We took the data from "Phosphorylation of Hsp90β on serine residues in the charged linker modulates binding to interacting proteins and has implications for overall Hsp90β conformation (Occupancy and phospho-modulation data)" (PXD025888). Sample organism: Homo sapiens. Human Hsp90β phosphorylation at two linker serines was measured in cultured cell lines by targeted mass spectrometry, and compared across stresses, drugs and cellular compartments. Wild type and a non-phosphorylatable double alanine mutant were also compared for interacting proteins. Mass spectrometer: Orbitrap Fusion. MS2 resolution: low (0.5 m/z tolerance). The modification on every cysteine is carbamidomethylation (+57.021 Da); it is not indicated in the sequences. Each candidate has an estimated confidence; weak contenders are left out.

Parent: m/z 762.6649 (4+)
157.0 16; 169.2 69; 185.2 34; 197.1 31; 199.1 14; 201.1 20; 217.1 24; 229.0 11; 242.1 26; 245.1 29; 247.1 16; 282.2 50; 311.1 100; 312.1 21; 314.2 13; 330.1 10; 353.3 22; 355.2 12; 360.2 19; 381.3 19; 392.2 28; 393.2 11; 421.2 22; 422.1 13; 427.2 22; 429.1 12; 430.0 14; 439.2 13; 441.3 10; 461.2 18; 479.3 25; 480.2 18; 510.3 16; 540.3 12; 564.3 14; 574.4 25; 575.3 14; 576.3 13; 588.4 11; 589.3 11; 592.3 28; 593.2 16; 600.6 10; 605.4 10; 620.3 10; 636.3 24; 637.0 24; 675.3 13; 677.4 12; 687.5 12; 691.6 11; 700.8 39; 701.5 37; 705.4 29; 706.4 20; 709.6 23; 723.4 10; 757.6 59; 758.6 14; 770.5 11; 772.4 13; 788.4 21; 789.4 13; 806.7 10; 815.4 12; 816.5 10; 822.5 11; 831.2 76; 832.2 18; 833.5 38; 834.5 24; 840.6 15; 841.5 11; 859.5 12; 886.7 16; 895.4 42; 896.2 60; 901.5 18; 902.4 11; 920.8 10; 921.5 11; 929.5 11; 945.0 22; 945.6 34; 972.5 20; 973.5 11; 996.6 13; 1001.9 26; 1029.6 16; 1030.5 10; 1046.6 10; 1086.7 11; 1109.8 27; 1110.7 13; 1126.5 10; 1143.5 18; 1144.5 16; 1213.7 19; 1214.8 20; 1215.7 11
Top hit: LMDLFPLSELVEFLEANEVPR[Label:13C(6)15N(4)]PVTLR[Label:13C(6)15N(4)] (99%)
Formula: C127[13C]12H223N25[15N]8O40S | Monoisotopic mass: 3046.6316 Da | Precursor mass error: -0.4 ppm | Share of listed intensity explained: 23% | Taxon: Homo sapiens | Precursor neutral mass: 3046.630 Da | Stretches of unproven order: L1-M2, L4-F5, P6-L7, S8-E9, E15-N17, E18-L25
Fragment annotation:
185.2 y1
1086.7 y9
700.8 y12^2
757.6 y13^2
831.2 y14^2
895.4 y15^2
945.0 y16^2
1001.9 y17^2
1109.8 y19^2
1214.8 y21^2
245.1 b2
360.2 b3
620.3 b5
1046.6 b9
840.6 y7-H2O
217.1 a2
381.3 y6^2 or y3-H2O